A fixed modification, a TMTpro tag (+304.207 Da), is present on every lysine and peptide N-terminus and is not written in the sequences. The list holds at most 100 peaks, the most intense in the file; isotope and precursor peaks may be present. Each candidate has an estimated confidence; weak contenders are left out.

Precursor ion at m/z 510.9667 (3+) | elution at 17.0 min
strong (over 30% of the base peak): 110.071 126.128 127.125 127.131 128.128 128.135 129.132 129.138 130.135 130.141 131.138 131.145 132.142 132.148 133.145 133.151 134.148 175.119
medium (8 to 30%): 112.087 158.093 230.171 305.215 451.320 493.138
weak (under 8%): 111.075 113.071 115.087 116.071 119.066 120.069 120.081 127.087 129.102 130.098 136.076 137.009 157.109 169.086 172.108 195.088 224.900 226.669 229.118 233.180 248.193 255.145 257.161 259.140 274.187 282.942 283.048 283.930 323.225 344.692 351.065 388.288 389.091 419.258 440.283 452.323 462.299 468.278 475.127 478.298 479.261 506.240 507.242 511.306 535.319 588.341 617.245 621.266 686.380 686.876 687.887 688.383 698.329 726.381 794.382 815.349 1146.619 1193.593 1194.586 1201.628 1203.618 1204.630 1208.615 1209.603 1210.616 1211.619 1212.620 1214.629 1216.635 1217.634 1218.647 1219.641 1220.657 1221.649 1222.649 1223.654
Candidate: KSMNSVTR [90%]
Modifications: only the fixed ones | Chemical formula: C52[13C]14H117N15[15N]4O19S | Error: -4.1 ppm | Intensity explained: 83% | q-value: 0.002 | Species: Homo sapiens
Assignments:
112.087,imm. R-NH3
126.128,reporter ion
127.125,reporter ion
127.131,reporter ion
128.128,reporter ion
128.135,reporter ion
129.132,reporter ion
129.138,reporter ion
130.135,reporter ion
130.141,reporter ion
131.138,reporter ion
131.145,reporter ion
132.142,reporter ion
132.148,reporter ion
133.145,reporter ion
133.151,reporter ion
134.148,reporter ion
157.109,y1-H2O
158.093,y1-NH3
175.119,y1
259.140,y2-NH3
305.215,intact tag
478.298,b3++
535.319,b4++
794.382,y7

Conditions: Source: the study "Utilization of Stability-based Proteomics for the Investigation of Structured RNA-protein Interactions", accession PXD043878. The sample was obtained from Homo sapiens. Experimental condition: strain: LNCaP; material: nuclear lysate. The peptides result from digestion with trypsin. The fragmentation method was HCD, and the measurements were made on Orbitrap Exploris 480.